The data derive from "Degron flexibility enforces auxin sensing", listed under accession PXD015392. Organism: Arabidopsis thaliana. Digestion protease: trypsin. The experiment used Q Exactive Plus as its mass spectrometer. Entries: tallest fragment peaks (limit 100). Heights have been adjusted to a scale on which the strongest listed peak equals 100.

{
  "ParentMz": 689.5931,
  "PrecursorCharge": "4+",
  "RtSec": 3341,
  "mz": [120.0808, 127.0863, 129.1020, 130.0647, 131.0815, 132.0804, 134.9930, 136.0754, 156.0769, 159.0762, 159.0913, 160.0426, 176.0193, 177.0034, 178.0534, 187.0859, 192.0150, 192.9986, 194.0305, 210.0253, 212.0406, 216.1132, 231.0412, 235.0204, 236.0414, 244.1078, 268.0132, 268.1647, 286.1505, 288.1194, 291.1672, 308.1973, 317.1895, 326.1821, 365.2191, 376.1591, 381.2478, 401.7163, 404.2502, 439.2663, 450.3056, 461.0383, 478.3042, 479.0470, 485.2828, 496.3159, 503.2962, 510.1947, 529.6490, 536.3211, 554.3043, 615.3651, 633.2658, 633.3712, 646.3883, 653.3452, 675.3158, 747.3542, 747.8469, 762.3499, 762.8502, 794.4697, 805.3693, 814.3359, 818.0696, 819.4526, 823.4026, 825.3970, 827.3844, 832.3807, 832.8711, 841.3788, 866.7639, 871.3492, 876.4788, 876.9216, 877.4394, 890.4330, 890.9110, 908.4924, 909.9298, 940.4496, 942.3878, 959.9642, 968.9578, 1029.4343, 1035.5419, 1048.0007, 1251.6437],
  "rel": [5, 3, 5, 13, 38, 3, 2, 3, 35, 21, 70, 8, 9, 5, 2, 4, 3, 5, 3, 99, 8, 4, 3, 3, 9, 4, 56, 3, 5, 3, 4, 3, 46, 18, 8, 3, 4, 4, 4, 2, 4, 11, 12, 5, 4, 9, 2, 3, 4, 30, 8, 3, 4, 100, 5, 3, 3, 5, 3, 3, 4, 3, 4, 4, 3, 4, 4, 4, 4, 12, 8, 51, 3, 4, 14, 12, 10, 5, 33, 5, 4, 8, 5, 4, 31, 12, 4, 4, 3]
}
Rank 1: SAESSSHQGASPPRSSQVVGWPPIGLH
Certainty: 99%
Formula: C119H183N37O39
Monoisotopic mass: 2754.3474 Da
Mass error: -1.5 ppm
Bond coverage: 16 of 26
Termini: one end was not made by the enzyme
Stretches of unproven order: S1-A2, S4-H7, P12-Q17, G25-L26
Matched peaks:
- 131.08: a2
- 156.08: y1
- 159.08: b2
- 159.09: imm. W
- 216.11: int. GW-CO
- 244.11: int. GW
- 268.16: int. PIG
- 288.12: b3
- 308.20: int. PPI
- 317.19: y6++
- 326.18: y3
- 365.22: int. PPIG
- 381.25: int. PIGL
- 439.27: y4
- 478.30: int. PPIGL
- 536.32: y5
- 633.37: y6
- 814.34: b8
- 819.45: y7
- 832.38: b17-H2O++
- 832.87: b17-NH3++
- 841.38: b17++
- 871.35: b9
- 876.48: y8
- 890.91: b18++
- 940.45: b19++
- 942.39: b10
- 959.96: b20-H2O++
- 968.96: b20++
- 1029.43: b11
- 1035.54: y20++